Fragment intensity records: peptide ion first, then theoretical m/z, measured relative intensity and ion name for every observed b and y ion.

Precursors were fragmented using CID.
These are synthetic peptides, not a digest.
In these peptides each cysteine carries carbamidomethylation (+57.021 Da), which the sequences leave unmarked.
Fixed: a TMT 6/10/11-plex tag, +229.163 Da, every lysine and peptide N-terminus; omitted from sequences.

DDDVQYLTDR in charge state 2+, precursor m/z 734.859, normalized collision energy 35
290.146 2 y2
345.197 14 b1
391.194 3 y3
460.224 37 b2
504.278 6 y4
505.251 2 y8++
562.765 1 y9++
575.251 100 b3
667.341 9 y5
674.319 16 b4
795.400 6 y6
802.378 41 b5
894.468 89 y7
965.441 29 b6
1009.495 33 y8
1078.525 18 b7
1124.522 14 y9
1179.573 4 b8
1294.600 42 b9

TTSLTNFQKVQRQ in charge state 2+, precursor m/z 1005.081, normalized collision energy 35
331.218 3 b1
431.236 14 y3
432.266 3 b2
519.298 7 b3
530.305 3 y4
632.382 7 b4
689.394 100 y9++
733.429 7 b5
740.432 7 b9++
745.936 3 y10++
789.966 7 b10++
839.976 17 y12++
847.472 12 b6
853.996 14 b11++
887.562 9 y5
932.046 62 b12++
1015.621 3 y6
1122.599 5 b8
1162.689 9 y7
1276.732 10 y8
1377.780 14 y9
1479.857 5 b9
1490.864 5 y10
1577.896 7 y11
1578.926 7 b10
1678.944 7 y12
1706.984 2 b11

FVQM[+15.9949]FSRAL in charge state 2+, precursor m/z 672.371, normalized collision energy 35
203.139 4 y2
359.240 6 y3
377.239 40 b1
434.721 2 y7++
446.272 10 y4
476.307 40 b2
484.255 2 y8++
571.305 100 b7++
593.341 23 y5
604.366 36 b3
606.823 80 b8++
740.376 9 y6
751.401 22 b4
868.435 21 y7
898.469 19 b5
967.503 27 y8
985.501 9 b6